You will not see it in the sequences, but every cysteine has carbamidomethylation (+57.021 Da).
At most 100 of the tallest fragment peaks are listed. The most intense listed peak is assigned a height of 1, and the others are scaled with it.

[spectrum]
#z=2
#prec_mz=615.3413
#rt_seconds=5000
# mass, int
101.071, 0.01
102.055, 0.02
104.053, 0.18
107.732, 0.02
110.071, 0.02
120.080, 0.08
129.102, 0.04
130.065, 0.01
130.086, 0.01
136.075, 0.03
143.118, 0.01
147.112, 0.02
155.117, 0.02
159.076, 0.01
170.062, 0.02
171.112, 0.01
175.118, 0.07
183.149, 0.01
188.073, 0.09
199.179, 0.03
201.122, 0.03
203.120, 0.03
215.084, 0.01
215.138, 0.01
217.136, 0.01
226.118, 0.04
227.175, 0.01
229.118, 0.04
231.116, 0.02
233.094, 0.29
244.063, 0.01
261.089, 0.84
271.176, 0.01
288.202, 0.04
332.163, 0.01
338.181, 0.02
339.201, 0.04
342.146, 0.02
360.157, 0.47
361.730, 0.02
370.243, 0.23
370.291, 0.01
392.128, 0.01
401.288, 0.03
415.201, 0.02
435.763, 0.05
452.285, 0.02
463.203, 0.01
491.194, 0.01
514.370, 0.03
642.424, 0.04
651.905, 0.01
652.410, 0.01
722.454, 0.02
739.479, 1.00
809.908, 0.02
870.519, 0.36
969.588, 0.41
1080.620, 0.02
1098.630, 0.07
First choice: MEVMPQLIIR (very strong, 99%)
Modifications: none | Elemental formula: C54H96N14O14S2 | Bond coverage: 9 of 9 | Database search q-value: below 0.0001 | Precursor neutral mass: 1228.668 Da | Residues the ladder does not order: none
Fragment assignments: 101.07 -> imm(Q), 102.06 -> imm(E), 104.05 -> imm(M), 175.12 -> y1, 199.18 -> internal-LI-CO, 201.12 -> internal-EV-CO, 203.12 -> internal-VM-CO, 226.12 -> internal-PQ, 227.18 -> internal-LI, 229.12 -> internal-EV, 231.12 -> internal-VM, 233.09 -> a2, 261.09 -> b2, 271.18 -> y2-NH3, 288.20 -> y2, 332.16 -> a3, 339.20 -> internal-PQL, 342.15 -> b3-H2O, 360.16 -> b3, 361.73 -> y6-NH3^2, 370.24 -> y6^2, 401.29 -> y3, 435.76 -> y7^2, 452.29 -> internal-PQLI, 463.20 -> a4, 491.19 -> b4, 514.37 -> y4, 642.42 -> y5, 722.45 -> y6-NH3, 739.48 -> y6, 870.52 -> y7, 969.59 -> y8, 1080.62 -> y9-H2O, 1098.63 -> y9

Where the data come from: Biological source: Marchantia polymorpha. Experimental condition: run type: fraction series; material: thallus with rhizoids; pooled conditions: Tak-1, Tak-2, Mpfer-1, Mpmri-1; extract: strong cation exchange fractionation; fraction: SCX fraction 8. The peptides come from proteins digested with trypsin. MS instrument: Q Exactive Plus | fragmentation: HCD.